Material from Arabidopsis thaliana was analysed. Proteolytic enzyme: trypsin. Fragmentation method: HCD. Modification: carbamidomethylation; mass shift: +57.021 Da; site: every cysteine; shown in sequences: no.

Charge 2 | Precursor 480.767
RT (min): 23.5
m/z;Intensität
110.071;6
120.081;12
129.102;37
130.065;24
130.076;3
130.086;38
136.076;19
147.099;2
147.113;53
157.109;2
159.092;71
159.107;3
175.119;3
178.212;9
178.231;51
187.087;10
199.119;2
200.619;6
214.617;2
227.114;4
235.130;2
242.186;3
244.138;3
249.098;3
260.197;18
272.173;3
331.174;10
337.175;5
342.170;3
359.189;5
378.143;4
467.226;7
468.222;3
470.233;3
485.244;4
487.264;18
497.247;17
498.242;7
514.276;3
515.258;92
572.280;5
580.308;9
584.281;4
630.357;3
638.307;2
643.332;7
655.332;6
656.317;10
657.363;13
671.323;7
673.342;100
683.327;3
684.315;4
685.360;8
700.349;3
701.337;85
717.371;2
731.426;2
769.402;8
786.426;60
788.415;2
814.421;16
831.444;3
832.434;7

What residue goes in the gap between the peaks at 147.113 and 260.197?
Observed difference: 113.084. Matching residue: leucine or isoleucine (L/I). Residue mass: 113.084.

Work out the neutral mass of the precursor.
The expression (m/z − 1.00728) × 2 evaluates to 959.519 Da.

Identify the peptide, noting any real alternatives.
{"RSSPSWLK": "99%"}

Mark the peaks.
| m/z | ion |
|---|---|
| 673.34 | a6 |
| 515.26 | b5 |
| 701.34 | b6 |
| 159.09 | W immonium |
| 786.43 | a7 |
| 147.11 | y1 |
| 130.09 | y1-NH3 |
| 129.10 | y1-H2O |
| 260.20 | y2 |
| 487.26 | a5 |
| 497.25 | b5-H2O |
| 814.42 | b7 |
| 331.17 | b3 |
| 684.32 | b6-NH3 |
| 227.11 | b2-NH3 |
| 242.19 | y2-H2O |
| 244.14 | b2 |
| 342.17 | b6-H2O++ |
| 683.33 | b6-H2O |
| 630.36 | y5 |
| 214.62 | b4++ |

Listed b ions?
b2, b3, b4, b5, b6 and b7.

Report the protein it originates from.
Small ribosomal subunit protein uS15z (RPS13A, P59223), residues 20 to 27; it is shared, with other genes numbering 2.

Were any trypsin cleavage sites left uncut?
1 skipped, after R1.

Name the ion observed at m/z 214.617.
m/z 214.617 = b4++; the first 4 residues (RSSP), charge 2+.